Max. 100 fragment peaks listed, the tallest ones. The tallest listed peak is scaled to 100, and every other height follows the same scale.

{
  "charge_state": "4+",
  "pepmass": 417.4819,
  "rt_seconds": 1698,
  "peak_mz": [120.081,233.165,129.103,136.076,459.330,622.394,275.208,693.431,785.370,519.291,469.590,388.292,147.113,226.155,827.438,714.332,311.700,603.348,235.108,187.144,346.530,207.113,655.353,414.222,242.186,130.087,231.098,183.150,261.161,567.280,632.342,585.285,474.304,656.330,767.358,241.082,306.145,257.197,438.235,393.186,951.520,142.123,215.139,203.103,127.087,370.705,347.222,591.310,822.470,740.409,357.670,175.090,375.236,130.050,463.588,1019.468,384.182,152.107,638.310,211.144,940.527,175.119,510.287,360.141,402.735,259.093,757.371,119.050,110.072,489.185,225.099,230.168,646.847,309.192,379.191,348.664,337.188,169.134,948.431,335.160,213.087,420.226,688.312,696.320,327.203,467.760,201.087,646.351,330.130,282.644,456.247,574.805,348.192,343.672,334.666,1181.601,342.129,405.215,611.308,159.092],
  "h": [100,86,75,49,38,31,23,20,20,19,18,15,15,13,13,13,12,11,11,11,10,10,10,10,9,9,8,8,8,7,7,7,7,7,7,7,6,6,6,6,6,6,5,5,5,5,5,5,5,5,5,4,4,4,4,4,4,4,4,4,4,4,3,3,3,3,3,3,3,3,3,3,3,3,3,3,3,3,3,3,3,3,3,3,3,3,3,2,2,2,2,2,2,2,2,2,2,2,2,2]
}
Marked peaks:
- y1 +K, 147.113
- y2 +K, 275.208
- y3 +L, 388.292
- y4 +A, 459.330
- y4 2+, 230.168
- y5 +Y, 622.394
- y5 2+, 311.700
- y6 +A, 693.431
- y6 2+, 347.222
- y7 +E, 822.470
- y8 +E, 951.520
- y10 +TE, 1181.601
- y10 2+, 591.310
- y11 2+ +K, 655.353
- y12 3+ +P, 469.590
- b2 +FI, 261.161
- y1-H2O, 129.103
- y1-NH3, 130.087
- y2-H2O, 257.197
- y7-H2O 2+, 402.735
- y11-H2O 2+, 646.351
- y11-NH3 2+, 646.847
- b7-H2O, 827.438
- b7-H2O 2+, 414.222
- a2, 233.165
- internal-IP-CO, 183.150
- internal-EA, 201.087
- internal-TE-CO, 203.103
- internal-AY-CO, 207.113
- internal-IP, 211.144
- internal-TE-H2O, 213.087
- internal-PK, 226.155
- internal-TE, 231.098
- internal-AY, 235.108
- internal-EE-H2O, 241.082
- internal-LK, 242.186
- internal-EE, 259.093
- internal-AYA, 306.145
- internal-PKT-H2O, 309.192
- internal-PKT, 327.203
- internal-EEA, 330.130
- internal-TEE-H2O, 342.129
- internal-YAL, 348.192
- internal-TEE, 360.141
- internal-PKTE, 456.247
- internal-TEEE, 489.185
- internal-PKTEE, 585.285
- internal-PKTEEE, 714.332
- immonium F, 120.081
- immonium Y, 136.076
Ranked matches:
1) FIPKTEEEAYALKK, firm, 99%
Mods: none; Monoisotopic mass: 1665.8978 Da; Share of listed intensity explained: 74%; Backbone bonds with an ion: 11 of 13; Protein: Carboxypeptidase A6 (CPA6, Q8N4T0); Protein positions: 45-58; Stretches of unproven order: F1-I2, T5-E6

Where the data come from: Source species: Homo sapiens. The enzyme used for digestion was trypsin. Fragmentation by HCD.